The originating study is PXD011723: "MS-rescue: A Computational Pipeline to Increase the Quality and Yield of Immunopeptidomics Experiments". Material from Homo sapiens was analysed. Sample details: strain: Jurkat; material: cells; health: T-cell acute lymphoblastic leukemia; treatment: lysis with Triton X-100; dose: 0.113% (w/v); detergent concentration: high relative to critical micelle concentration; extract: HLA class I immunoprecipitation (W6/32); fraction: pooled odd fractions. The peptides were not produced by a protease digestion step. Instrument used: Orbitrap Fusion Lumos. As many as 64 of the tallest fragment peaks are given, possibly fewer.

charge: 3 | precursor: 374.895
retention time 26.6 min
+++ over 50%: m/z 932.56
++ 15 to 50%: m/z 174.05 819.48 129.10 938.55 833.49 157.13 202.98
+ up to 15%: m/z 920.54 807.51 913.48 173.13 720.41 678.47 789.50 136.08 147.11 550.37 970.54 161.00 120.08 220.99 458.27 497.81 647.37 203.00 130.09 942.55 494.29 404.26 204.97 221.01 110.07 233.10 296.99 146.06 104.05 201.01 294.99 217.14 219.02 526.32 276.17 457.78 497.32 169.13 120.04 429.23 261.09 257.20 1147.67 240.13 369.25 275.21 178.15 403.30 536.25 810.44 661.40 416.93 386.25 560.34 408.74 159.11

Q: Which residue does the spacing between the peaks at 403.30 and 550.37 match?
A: The interval measures 147.07 and matches phenylalanine (F), residue mass 147.07.

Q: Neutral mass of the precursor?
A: It is 1121.663 Da, since (m/z − 1.00728) × 3 gives that value.

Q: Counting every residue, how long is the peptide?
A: 9 residues in total.

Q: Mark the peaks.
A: 147.11 = y1 +K, 275.21 = y2 +K, 403.30 = y3 +K, 550.37 = y4 +F, 678.47 = y5 +K, 807.51 = y6 +E, 404.26 = y6++, 938.55 = y7 +M, 526.32 = y8++ +L, 129.10 = y1-H2O, 130.09 = y1-NH3, 257.20 = y2-H2O, 789.50 = y6-H2O, 920.54 = y7-H2O, 157.13 = a2, 536.25 = int(MEKF), 104.05 = immonium M, 120.08 = immonium F

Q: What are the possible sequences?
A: ALMEKFKKK, firm